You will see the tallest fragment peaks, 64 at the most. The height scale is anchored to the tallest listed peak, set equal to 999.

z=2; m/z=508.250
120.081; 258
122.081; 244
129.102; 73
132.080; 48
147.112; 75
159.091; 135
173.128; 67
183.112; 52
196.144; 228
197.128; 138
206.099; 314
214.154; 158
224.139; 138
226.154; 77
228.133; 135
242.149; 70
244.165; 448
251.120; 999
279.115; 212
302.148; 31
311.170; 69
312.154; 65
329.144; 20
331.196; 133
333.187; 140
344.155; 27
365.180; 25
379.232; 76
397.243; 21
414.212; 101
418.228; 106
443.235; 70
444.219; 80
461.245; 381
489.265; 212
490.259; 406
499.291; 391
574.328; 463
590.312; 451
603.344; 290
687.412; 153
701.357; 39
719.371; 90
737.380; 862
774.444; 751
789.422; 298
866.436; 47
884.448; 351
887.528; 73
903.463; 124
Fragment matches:
147.112: y(1) +K
244.165: y(2) +P
331.196: y(3) +S
418.228: y(4) +S
489.265: y(5) +A
590.312: y(6) +T
737.380: y(7) +F
884.448: y(8) +F
279.115: b(2) +MF
129.102: y(1)-H2O
226.154: y(2)-H2O
719.371: y(7)-H2O
866.436: y(8)-H2O
251.120: a(2)
120.081: immonium F
Peptide: MFFTASSPK
Probability correct: 99%
Competing matches: -
Theoretical neutral mass: 1014.4845 Da | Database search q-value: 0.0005 | Source protein: DNA topoisomerase 2 (SS50377_13891, V6LMQ8) | Protein positions: 250-258 | Order taken from the database: none
Probable co-eluting peptide: QLSLLQTGR/2 at m/z 508.30, with b(2) 242.149, y(3) 333.187, y(4) 461.245, y(5) 574.328, y(6) 687.412, y(7) 774.444, y(8) 887.528

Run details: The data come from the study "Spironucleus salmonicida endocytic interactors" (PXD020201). The biological material was derived from Spironucleus salmonicida. The study looks at the endocytic system of Giardia lamblia and related metamonads, including clathrin heavy chain (CHC) and light chain across lineages. For Spironucleus salmonicida, HA-tagged CHC interactors were identified by native (non-cross-linked) co-immunoprecipitation, with co-IPs from non-transgenic wild-type parasites as controls. Experimental condition: extract: native anti-HA co-immunoprecipitation eluate. Digestion enzyme: trypsin. The instrument in this experiment was Orbitrap Fusion Lumos.